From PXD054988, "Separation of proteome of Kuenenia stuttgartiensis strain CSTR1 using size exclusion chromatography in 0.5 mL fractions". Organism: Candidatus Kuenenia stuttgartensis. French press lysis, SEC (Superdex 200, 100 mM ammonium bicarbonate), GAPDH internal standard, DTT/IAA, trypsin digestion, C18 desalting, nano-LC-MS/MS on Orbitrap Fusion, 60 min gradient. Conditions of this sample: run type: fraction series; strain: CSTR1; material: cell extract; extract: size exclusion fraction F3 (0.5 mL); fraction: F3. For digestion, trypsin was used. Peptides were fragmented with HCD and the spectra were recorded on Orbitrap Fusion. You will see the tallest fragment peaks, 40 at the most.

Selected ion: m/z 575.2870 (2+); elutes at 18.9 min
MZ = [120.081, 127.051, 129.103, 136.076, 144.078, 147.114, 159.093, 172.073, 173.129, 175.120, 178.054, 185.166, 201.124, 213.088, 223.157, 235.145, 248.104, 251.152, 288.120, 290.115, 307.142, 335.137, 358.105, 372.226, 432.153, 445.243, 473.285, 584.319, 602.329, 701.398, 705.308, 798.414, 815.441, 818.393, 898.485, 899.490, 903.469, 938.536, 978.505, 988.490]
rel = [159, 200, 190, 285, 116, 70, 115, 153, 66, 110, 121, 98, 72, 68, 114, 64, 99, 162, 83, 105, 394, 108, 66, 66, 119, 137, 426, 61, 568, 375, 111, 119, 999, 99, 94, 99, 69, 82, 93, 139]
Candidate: [+57.0215]-NYNVEGQLR
ID confidence: 85%
Also possible: anything else (confidence 15%)
Formula: C48H76N16O17
Monoisotopic mass: 1148.5574 Da
Error: +1.7 ppm
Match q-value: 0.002
Organism: Kuenenia stuttgartiensis
What each peak is: imm Y at 136.076; a(1) at 144.078; b(1) at 172.073; y(1) at 175.120; a(2) at 307.142; b(2) at 335.137; b(3)-NH3 at 432.153; y(4) at 473.285; y(5)-H2O at 584.319; y(5) at 602.329; y(6) at 701.398; y(7)-NH3 at 798.414; y(7) at 815.441; y(8) at 978.505